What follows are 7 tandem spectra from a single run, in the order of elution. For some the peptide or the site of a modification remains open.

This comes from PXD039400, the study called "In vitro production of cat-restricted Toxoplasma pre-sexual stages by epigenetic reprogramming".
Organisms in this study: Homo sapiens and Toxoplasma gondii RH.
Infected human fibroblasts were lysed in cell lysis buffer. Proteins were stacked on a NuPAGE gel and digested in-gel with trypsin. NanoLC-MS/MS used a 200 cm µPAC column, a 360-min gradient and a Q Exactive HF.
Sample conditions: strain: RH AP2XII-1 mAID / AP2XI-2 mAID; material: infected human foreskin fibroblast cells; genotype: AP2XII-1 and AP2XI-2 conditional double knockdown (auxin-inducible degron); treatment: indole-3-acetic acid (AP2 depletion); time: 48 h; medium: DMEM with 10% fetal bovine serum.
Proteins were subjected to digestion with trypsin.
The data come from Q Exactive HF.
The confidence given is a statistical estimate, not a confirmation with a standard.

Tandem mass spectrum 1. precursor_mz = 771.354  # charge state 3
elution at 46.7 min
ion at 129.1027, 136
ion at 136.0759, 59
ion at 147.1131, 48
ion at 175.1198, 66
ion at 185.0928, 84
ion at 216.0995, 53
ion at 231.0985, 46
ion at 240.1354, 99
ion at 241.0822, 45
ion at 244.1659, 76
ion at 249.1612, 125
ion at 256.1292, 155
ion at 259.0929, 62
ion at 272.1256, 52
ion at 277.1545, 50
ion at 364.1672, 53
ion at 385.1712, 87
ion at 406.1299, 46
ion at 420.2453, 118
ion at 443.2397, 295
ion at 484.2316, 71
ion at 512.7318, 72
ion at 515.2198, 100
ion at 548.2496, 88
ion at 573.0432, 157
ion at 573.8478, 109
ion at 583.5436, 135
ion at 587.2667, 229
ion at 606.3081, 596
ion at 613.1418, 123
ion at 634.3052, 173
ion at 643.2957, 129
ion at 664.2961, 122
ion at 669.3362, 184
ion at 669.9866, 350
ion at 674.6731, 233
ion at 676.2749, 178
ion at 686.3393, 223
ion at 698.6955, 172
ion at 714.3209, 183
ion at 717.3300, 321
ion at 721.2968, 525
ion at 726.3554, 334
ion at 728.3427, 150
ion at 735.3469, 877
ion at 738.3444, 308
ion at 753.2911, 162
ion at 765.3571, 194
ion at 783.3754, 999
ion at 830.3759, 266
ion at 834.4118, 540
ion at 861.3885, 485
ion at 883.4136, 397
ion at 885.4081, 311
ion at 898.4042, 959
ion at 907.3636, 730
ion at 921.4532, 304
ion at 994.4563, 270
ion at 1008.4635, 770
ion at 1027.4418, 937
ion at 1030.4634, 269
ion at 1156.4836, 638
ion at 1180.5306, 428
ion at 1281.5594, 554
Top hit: AEKEEVNTETGDSSVEGESSVK at M+1, good
Calculated monoisotopic mass: 2310.0347 Da
Matched peaks: 129.1027 -> y1-H2O; 147.1131 -> y1; 420.2453 -> y4; 587.2667 -> b5; 606.3081 -> y6; 686.3393 -> b6; 717.3300 -> y7-H2O; 735.3469 -> y7; 765.3571 -> prec-NH3+++; 834.4118 -> y8; 883.4136 -> b8-H2O; 921.4532 -> y9; 1030.4634 -> b9; 1180.5306 -> y12; 1281.5594 -> y13

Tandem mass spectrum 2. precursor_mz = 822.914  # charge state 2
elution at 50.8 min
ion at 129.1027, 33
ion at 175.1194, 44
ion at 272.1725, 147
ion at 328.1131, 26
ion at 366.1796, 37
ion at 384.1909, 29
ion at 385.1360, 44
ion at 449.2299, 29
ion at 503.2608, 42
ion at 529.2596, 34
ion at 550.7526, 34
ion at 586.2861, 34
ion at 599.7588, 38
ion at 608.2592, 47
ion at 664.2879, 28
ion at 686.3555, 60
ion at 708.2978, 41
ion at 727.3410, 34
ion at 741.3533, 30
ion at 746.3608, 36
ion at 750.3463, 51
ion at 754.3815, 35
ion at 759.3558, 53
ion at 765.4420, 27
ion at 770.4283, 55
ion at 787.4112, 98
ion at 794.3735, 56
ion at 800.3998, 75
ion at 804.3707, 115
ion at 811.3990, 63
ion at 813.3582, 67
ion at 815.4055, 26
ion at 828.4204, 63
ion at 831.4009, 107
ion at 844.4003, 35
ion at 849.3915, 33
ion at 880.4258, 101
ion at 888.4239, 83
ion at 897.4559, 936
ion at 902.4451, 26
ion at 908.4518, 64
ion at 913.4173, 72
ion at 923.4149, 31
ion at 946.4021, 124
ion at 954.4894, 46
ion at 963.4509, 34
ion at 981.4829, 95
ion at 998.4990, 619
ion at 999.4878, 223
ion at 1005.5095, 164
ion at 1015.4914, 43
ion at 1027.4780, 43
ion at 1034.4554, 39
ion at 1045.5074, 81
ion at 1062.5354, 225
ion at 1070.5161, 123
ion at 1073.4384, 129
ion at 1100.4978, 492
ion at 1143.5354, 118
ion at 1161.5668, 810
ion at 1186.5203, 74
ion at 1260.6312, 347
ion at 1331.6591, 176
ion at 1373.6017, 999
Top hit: GPSAAVYTPPQGGTQGR at M+1, good
Calculated monoisotopic mass: 1642.8063 Da
Matched peaks: 175.1194 -> y1; 366.1796 -> b5-H2O; 384.1909 -> b5; 449.2299 -> y9++; 800.3998 -> y8; 880.4258 -> y9-NH3; 897.4559 -> y9; 981.4829 -> y10-NH3; 998.4990 -> y10; 1143.5354 -> y11-H2O; 1161.5668 -> y11; 1260.6312 -> y12; 1331.6591 -> y13

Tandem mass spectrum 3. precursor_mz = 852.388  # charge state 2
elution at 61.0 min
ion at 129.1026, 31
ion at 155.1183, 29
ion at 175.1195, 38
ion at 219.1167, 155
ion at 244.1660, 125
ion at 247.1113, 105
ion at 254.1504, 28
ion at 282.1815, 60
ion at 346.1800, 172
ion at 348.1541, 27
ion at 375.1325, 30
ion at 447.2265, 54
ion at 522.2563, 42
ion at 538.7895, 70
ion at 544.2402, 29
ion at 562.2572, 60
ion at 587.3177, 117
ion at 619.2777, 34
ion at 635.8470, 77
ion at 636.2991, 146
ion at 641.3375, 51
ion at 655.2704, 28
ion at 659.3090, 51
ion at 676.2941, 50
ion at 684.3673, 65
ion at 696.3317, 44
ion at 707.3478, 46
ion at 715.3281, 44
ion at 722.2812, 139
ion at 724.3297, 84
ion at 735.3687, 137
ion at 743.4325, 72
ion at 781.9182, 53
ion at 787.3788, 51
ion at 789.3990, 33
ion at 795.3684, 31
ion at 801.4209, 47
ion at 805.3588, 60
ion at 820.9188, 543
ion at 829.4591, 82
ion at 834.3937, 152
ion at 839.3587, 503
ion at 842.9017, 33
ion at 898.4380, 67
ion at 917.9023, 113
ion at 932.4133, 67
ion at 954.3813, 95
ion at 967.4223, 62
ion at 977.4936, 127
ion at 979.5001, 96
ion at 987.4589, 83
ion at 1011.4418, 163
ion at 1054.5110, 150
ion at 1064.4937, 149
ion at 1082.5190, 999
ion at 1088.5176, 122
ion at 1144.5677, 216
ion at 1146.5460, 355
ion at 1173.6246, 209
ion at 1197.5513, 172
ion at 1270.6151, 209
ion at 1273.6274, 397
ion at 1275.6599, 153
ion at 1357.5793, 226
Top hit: M(+15.99)VVC(+57.02)DPSYVNYDPK at M+1, good
Calculated monoisotopic mass: 1701.7378 Da
Matched peaks: 129.1026 -> y1-H2O; 219.1167 -> a2; 244.1660 -> y2; 247.1113 -> b2; 282.1815 -> b3-CH4SO; 346.1800 -> b3; 348.1541 -> int PSY; 375.1325 -> int VC(+57.02)D; 447.2265 -> int PSYV; 522.2563 -> y4; 619.2777 -> y5-NH3; 636.2991 -> y5; 724.3297 -> int PSYVNY; 735.3687 -> y6; 898.4380 -> y7; 1082.5190 -> y9; 1197.5513 -> y10; 1357.5793 -> y11

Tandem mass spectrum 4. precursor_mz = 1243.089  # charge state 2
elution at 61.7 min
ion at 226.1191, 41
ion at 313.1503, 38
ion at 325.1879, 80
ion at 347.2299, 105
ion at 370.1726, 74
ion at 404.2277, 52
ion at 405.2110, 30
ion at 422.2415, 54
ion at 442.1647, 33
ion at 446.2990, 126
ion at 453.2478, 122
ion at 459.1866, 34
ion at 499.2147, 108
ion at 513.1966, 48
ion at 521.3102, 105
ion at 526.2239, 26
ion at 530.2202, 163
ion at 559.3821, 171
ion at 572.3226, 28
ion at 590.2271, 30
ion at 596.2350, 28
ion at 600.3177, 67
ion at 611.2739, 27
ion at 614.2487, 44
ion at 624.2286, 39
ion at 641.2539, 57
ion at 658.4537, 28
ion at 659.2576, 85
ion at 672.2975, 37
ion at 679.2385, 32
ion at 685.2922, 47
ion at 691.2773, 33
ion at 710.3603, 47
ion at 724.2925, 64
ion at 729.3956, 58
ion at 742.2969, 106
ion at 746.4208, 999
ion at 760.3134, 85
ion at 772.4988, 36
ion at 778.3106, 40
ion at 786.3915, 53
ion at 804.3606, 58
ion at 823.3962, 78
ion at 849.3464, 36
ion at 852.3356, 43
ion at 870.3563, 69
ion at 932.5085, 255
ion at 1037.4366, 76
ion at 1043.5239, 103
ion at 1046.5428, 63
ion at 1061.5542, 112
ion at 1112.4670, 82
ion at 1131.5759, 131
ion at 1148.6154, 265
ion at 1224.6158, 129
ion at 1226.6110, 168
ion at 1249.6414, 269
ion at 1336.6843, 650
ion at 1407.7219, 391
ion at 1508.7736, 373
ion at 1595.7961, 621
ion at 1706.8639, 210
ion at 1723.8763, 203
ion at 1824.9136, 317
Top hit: SEQNAETQSTASTSEC(+57.02)NVIVTVK at M+2, firm
Calculated monoisotopic mass: 2482.1493 Da
Matched peaks: 347.2299 -> y3; 442.1647 -> b4-NH3; 446.2990 -> y4; 459.1866 -> b4; 513.1966 -> b5-NH3; 530.2202 -> b5; 559.3821 -> y5; 641.2539 -> b6-H2O; 658.4537 -> y6; 659.2576 -> b6; 742.2969 -> b7-H2O; 760.3134 -> b7; 772.4988 -> y7; 870.3563 -> b8-H2O; 932.5085 -> y8; 1061.5542 -> y9; 1131.5759 -> y10-NH3; 1148.6154 -> y10; 1249.6414 -> y11; 1336.6843 -> y12; 1407.7219 -> y13; 1508.7736 -> y14; 1595.7961 -> y15; 1723.8763 -> y16; 1824.9136 -> y17

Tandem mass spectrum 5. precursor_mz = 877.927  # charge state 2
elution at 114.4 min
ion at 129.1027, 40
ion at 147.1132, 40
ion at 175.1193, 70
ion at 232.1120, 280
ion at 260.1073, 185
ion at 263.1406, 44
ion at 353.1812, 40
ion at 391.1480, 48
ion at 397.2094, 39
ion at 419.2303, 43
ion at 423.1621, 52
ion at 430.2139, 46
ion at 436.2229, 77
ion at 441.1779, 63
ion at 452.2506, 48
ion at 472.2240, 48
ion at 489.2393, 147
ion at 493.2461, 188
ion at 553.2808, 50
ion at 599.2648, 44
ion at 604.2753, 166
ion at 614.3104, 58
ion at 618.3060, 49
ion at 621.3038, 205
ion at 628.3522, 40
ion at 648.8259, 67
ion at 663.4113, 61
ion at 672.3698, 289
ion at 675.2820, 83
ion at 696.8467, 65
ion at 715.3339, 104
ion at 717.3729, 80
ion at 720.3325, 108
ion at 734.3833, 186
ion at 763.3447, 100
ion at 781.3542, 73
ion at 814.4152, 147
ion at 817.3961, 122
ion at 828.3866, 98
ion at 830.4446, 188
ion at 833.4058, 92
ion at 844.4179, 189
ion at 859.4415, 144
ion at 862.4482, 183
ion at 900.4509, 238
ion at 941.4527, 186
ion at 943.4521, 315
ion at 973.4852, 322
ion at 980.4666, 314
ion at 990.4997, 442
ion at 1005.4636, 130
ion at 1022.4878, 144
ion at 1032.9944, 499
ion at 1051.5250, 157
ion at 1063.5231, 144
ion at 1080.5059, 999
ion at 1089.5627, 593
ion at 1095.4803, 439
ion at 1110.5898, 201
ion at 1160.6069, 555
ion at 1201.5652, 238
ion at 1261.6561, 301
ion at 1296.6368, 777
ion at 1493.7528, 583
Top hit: C(+57.02)VMTTAVQQLQGSAMK at M+2, firm
Calculated monoisotopic mass: 1751.8368 Da
Matched peaks: 129.1027 -> y1-H2O; 147.1132 -> y1; 232.1120 -> a2; 260.1073 -> b2; 391.1480 -> b3; 436.2229 -> y4; 493.2461 -> y5; 604.2753 -> y6-NH3; 621.3038 -> y6; 717.3729 -> y7-NH3; 734.3833 -> y7; 763.3447 -> b7; 862.4482 -> y8; 973.4852 -> y9-NH3; 990.4997 -> y9; 1089.5627 -> y10; 1160.6069 -> y11; 1261.6561 -> y12; 1493.7528 -> y14

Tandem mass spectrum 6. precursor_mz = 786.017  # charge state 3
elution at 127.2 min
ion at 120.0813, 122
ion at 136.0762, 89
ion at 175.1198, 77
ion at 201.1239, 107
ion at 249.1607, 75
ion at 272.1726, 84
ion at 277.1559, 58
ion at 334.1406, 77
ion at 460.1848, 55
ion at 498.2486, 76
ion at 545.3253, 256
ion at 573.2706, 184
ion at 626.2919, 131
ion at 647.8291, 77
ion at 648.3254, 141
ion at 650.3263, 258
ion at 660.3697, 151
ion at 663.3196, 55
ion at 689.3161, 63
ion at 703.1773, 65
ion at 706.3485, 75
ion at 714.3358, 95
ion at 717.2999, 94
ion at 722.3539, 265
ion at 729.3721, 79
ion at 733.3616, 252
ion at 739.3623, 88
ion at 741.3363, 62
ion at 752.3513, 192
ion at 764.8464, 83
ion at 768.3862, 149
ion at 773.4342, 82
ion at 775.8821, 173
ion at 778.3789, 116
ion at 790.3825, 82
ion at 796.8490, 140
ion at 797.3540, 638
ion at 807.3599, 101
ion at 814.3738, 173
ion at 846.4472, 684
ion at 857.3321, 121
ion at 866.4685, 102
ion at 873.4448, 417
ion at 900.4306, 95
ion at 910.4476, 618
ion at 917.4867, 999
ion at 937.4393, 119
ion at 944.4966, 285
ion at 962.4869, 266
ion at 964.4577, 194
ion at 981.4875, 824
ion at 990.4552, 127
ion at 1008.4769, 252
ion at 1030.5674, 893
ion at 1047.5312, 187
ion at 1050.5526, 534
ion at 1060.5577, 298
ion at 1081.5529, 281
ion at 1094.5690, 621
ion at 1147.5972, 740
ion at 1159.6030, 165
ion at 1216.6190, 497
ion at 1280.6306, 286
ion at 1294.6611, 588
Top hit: DLFDATVSEC(+57.02)AHAM(+15.99)EQVASTR at M+2, tentative
Matched peaks: 120.0813 -> immonium F; 175.1198 -> y1; 201.1239 -> a2; 573.2706 -> y10++; 764.8464 -> y14-CH4SO++; 796.8490 -> y14++; 797.3540 -> y14++ isotope; 873.4448 -> y8-CH4SO; 937.4393 -> y8; 1008.4769 -> y9

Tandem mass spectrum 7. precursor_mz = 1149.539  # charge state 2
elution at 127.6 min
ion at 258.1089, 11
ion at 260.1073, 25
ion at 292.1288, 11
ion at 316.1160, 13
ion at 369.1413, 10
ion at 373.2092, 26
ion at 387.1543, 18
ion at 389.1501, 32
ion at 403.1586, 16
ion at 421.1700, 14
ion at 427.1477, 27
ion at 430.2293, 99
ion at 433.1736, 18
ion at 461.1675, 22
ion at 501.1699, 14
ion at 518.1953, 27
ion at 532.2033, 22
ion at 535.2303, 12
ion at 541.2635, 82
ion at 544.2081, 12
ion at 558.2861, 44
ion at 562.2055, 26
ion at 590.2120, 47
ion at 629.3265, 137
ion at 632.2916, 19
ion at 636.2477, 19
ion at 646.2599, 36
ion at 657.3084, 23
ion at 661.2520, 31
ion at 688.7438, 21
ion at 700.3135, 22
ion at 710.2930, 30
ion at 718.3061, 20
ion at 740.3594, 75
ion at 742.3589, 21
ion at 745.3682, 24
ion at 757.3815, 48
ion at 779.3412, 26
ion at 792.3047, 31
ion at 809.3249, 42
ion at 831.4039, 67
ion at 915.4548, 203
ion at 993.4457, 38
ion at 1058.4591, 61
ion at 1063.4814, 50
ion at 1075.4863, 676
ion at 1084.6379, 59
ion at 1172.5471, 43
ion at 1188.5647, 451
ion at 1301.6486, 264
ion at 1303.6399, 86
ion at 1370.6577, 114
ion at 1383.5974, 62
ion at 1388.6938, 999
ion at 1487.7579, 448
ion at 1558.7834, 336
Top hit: MQEEGYAVSLIC(+57.02)GTQAQGPEK at M+2, firm
Calculated monoisotopic mass: 2295.0511 Da
Matched peaks: 258.1089 -> int QE; 260.1073 -> b2; 292.1288 -> int GYA; 316.1160 -> int EEG; 369.1413 -> int QEE-H2O; 373.2092 -> y3; 387.1543 -> int QEE; 389.1501 -> b3; 421.1700 -> int EGYA; 430.2293 -> y4; 501.1699 -> b4-NH3; 518.1953 -> b4; 541.2635 -> y5-NH3; 558.2861 -> y5; 629.3265 -> y6; 740.3594 -> y7-NH3; 757.3815 -> y7; 809.3249 -> b7; 915.4548 -> y9; 1058.4591 -> y10-NH3; 1075.4863 -> y10; 1188.5647 -> y11; 1301.6486 -> y12; 1370.6577 -> y13-H2O; 1388.6938 -> y13; 1487.7579 -> y14; 1558.7834 -> y15